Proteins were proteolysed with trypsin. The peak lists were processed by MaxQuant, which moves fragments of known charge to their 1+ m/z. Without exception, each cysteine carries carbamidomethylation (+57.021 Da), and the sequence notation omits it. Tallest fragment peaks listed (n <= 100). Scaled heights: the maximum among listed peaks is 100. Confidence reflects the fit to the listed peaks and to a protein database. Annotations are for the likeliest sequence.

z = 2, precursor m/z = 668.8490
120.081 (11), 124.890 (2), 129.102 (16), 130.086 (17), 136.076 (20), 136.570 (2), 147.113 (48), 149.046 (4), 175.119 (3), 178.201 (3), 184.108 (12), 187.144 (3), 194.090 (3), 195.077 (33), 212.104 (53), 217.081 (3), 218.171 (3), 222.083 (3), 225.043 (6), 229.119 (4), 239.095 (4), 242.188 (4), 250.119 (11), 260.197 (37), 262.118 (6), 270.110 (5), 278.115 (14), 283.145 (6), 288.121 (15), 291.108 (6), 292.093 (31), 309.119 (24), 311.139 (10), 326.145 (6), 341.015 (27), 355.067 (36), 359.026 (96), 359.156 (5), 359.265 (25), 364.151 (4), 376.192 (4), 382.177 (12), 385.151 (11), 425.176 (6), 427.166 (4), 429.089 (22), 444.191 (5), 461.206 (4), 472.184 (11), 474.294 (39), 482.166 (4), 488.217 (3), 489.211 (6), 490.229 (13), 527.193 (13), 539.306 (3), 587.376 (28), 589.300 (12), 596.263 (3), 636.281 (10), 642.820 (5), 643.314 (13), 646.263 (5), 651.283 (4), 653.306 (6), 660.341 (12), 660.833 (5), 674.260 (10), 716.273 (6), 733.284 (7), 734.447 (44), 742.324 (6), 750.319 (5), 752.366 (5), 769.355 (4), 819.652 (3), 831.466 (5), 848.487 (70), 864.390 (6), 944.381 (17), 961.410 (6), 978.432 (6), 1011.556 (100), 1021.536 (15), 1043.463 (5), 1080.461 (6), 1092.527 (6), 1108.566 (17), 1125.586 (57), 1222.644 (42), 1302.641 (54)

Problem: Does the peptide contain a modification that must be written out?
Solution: No reportable modification.

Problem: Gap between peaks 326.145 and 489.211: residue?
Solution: A difference of 163.066 is observed; it matches tyrosine (Y), residue mass 163.063.

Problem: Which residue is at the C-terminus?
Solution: Lysine (K)

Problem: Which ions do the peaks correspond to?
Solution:
147.113  y1+
260.197  y2+
359.265  y3+
474.294  y4+
587.376  y5+
734.447  y6+
848.487  y7+
1011.556  y8+
1125.586  y9+
1222.644  y10+
212.104  b2+
326.145  b3+
489.211  b4+
750.319  b6+
978.432  b8+
129.102  y1-H2O+
130.086  y1-NH3+
242.188  y2-H2O+
831.466  y7-NH3+
1108.566  y9-NH3+
194.090  b2-H2O+
195.077  b2-NH3+
309.119  b3-NH3+
472.184  b4-NH3+
733.284  b6-NH3+
961.410  b8-NH3+
184.108  a2+
660.341  p-NH3++
229.119  int. ID
250.119  int. NY-CO
262.118  int. NF
278.115  int. NY
490.229  int. NFID
636.281  int. PNYNF
120.081  immonium F
136.076  immonium Y

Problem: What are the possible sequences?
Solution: NPNYNFIDVIK
Reliability: confident

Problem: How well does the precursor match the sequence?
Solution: m/z (calc) = 668.8484; error = +0.9 ppm.

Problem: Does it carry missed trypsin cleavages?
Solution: None.

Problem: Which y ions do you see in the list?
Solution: y1, y2, y3, y4, y5, y6, y7, y8, y9 and y10.

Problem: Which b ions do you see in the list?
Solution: b2, b3, b4, b6 and b8.